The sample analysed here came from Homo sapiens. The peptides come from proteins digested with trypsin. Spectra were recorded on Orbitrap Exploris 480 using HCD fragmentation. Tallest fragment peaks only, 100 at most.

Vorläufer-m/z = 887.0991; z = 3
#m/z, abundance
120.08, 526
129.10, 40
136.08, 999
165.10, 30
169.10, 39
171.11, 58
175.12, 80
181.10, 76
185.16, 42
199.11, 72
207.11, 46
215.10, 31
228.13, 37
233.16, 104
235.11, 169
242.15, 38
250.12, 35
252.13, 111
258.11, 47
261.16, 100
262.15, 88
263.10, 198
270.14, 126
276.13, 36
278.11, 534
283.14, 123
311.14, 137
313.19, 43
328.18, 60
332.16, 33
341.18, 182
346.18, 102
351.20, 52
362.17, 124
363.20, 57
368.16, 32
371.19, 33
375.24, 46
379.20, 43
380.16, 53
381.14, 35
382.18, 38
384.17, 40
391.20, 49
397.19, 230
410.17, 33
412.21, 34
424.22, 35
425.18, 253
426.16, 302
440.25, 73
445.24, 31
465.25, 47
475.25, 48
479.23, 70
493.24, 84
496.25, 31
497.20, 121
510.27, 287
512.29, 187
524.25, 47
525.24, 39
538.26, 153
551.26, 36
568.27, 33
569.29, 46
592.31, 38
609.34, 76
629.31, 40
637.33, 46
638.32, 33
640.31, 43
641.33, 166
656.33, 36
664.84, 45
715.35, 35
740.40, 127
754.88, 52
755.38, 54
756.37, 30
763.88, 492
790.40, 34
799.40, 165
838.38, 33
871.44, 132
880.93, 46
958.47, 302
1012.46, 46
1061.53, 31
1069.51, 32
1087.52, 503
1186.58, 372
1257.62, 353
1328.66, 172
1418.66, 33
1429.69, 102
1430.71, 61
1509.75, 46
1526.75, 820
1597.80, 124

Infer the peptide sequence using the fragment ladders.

Precursor record: m/z 887.0991 | charge 3+ | neutral mass 2658.275 Da.

y series, read from the C-terminus, starting from water plus a proton (19.018):
y1 175.12: +156.10 = R
y2 262.15: +87.03 = S
y3 375.24: +113.09 = L/I
y4 512.29: +137.05 = H
y5 641.33: +129.04 = E
y6 740.40: +99.07 = V
y7 871.44: +131.04 = M
y8 958.47: +87.03 = S
y9 1087.52: +129.05 = E
y10 1186.58: +99.06 = V
y11 1257.62: +71.04 = A
y12 1328.66: +71.04 = A
y13 1429.69: +101.03 = T
y14 1526.75: +97.06 = P
y15 1597.80: +71.05 = A
MH+ - last y ion: 1061.48 = a stretch of undetermined residues

b ions in order from the N-terminus, measured from a proton (1.007):
b 278.11: +277.10 = a gap that fits N + Y (order open)
b 425.18: +147.07 = F
b 538.26: +113.08 = L/I
b 637.33: +99.07 = V

Given the precursor mass, the b ion at 637.33 and the y ion at 1597.80 break bonds that are 425.16 apart: a stretch of undetermined residues

These singly charged ions give only part of the sequence: [277.10]FLV[425.16]APTAAVESMVEHLSR. Read L as L or I.

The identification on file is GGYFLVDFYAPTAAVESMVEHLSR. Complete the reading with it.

The gap of 277.10 is GGY, calculated 277.106.
The gap of 425.16 is DFY, calculated 425.159.
Whole peptide: calculated 2658.279 Da, measured 2658.275.

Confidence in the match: confident
Matched peaks: Y immonium (136.08), y14 (1526.75), b3 (278.11), F immonium (120.08), y9 (1087.52), y14++ (763.88), y10 (1186.58), y11 (1257.62), y8 (958.47), internal-DFY (426.16), a5 (510.27), b4 (425.18), a4 (397.19), internal-DF (263.10), y4 (512.29), internal-APTA (341.18), y12 (1328.66), internal-YA (235.11), y5 (641.33), y15++ (799.40), b5 (538.26), internal-YF (311.14), y7 (871.44), y6 (740.40), internal-APT (270.14), y15 (1597.80), internal-VDF (362.17), internal-YF-CO (283.14), internal-APT-H2O (252.13), internal-FL-CO (233.16), y13 (1429.69), internal-FL (261.16), y2 (262.15), y1 (175.12), internal-PT-H2O (181.10), a6 (609.34), internal-PTAAV (440.25), internal-PT (199.11), internal-FYAP (479.23), internal-LVD (328.18), internal-AV (171.11), y14-NH3++ (755.38), y14-H2O++ (754.88), internal-FLVD (475.25), y14-NH3 (1509.75), y16++ (880.93), y3 (375.24), internal-YA-CO (207.11), internal-PTAAVE (569.29), b6 (637.33), y12++ (664.84), y11++ (629.31), internal-AP (169.10), internal-AAV (242.15), internal-FYA (382.18), a3 (250.12), internal-YFL (424.22), y13++ (715.35), y15-H2O++ (790.40), internal-YAP (332.16), internal-AAVE (371.19), y9-H2O (1069.51), internal-GYF (368.16), internal-VD (215.10)